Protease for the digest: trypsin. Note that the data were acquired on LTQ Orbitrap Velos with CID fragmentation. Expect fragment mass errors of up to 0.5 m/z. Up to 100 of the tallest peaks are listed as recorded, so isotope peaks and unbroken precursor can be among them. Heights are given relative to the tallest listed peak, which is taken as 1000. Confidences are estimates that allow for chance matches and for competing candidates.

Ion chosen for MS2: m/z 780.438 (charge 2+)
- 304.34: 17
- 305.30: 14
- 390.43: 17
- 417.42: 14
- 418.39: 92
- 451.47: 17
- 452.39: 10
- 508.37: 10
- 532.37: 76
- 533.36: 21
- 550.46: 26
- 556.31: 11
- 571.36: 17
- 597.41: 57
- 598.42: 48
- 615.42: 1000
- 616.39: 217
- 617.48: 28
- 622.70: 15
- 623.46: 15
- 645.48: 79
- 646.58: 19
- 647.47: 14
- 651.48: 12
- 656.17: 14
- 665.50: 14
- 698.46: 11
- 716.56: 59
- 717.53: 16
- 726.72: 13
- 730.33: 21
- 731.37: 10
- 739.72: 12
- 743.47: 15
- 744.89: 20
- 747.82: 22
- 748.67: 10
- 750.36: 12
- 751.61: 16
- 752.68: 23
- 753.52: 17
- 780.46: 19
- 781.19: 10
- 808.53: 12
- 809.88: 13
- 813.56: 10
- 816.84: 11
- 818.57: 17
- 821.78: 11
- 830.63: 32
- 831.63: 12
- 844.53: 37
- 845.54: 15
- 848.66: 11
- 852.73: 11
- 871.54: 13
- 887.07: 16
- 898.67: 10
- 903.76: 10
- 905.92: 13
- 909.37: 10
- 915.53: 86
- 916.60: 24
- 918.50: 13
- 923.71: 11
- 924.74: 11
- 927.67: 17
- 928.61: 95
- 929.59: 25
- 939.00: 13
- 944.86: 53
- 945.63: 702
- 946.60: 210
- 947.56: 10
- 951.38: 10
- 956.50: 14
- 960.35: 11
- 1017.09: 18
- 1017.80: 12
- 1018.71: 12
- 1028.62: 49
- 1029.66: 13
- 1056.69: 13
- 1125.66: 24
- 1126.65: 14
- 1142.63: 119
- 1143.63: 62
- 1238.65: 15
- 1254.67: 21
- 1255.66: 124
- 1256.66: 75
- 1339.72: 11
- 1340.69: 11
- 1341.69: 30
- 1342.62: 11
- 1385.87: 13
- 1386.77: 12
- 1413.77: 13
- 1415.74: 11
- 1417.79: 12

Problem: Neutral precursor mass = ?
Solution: 1558.861 Da, found by subtracting 1.00728 from the m/z and multiplying the difference by 2.

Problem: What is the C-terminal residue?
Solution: Arginine (R)

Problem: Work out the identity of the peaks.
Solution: y5+ (615.42), y6+ (730.33), y7+ (844.53), y8+ (915.53), y9+ (1028.62), y10+ (1142.63), b1+ (418.39), b2+ (532.37), b3+ (645.48), b4+ (716.56), b5+ (830.63), b6+ (945.63), y5-H2O+ (597.41), b6-NH3+ (928.61), b2+ M+1 (533.36), y5+ M+1 (616.39), b3+ M+1 (646.58), b4+ M+1 (717.53), y6+ M+1 (731.37), b5+ M+1 (831.63), y7+ M+1 (845.54), y8+ M+1 (916.60), b6-NH3+ M+1 (929.59), b6+ M+1 (946.60), y9+ M+1 (1029.66)

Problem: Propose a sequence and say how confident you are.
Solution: [iTRAQ8plex]-LNLANDPTIER (confident)